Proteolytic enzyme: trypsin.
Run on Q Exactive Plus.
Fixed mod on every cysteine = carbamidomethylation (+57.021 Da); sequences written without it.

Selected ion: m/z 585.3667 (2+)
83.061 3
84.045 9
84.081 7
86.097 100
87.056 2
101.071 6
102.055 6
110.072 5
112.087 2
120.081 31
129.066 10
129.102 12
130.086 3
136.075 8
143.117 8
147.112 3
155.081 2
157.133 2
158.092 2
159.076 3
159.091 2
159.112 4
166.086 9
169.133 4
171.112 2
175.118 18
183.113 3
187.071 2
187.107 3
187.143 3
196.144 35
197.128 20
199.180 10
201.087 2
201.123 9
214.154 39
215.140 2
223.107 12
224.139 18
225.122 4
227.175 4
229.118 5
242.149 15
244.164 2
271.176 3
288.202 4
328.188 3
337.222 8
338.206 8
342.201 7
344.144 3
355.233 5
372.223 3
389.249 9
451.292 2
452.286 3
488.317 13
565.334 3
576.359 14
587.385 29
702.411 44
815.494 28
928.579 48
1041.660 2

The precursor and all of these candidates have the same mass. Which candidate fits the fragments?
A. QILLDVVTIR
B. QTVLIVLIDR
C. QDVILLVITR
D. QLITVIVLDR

A fits best. Series b and y, matched ions: 11 for A, 2 for B, 4 for C and 6 for D.

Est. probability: 99%
Fragment annotation:
84.05  imm(Q-NH3)
86.10  imm(L/I)
101.07  a1
112.09  imm(R-NH3)
158.09  y1-NH3
175.12  y1
183.11  int VT-H2O
187.14  int TI-CO
197.13  int TI-H2O
199.18  int IL-CO
201.12  int VT
214.15  a2
215.14  int TI
224.14  b2-H2O
225.12  b2-NH3
227.18  int IL
229.12  int LD
242.15  b2
271.18  y2-NH3
288.20  y2
328.19  int LDV
337.22  b3-H2O
338.21  b3-NH3
342.20  int LLD
355.23  b3
372.22  y3-NH3
389.25  y3
451.29  b4-NH3
488.32  y4
565.33  b5-H2O
576.36  precursor-H2O 2+
587.39  y5
702.41  y6
815.49  y7
928.58  y8
1041.66  y9